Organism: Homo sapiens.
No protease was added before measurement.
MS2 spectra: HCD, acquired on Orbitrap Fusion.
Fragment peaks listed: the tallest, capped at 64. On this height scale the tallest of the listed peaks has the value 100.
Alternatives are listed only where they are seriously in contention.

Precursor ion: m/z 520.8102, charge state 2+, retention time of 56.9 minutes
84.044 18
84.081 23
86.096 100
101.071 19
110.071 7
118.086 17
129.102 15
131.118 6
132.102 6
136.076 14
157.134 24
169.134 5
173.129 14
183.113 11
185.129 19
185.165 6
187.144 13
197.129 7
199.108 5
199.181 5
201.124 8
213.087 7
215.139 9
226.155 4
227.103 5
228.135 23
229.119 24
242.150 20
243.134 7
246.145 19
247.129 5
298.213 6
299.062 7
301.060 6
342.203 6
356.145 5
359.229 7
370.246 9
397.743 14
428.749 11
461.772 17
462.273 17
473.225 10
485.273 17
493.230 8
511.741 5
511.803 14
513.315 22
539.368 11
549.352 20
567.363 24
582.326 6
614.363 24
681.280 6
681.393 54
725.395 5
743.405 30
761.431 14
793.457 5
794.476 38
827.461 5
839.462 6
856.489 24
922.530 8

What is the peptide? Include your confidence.
ALLETPQRL, 0.98

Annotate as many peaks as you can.
84.04 [imm E-H2O], 86.10 [imm L/I], 101.07 [imm Q], 132.10 [y1], 157.13 [a2], 185.13 [b2], 298.21 [b3], 428.75 [y7^2], 511.80 [precursor-H2O^2], 513.32 [y4], 614.36 [y5], 725.40 [y6-H2O], 743.41 [y6], 839.46 [y7-NH3], 856.49 [y7]
Another precursor seems to contribute: KQIDPVLQV (2+, m/z 520.31): 118.09 [y1], 246.15 [y2], 359.23 [y3], 370.25 [b3], 485.27 [b4], 582.33 [b5], 681.39 [b6], 794.48 [b7]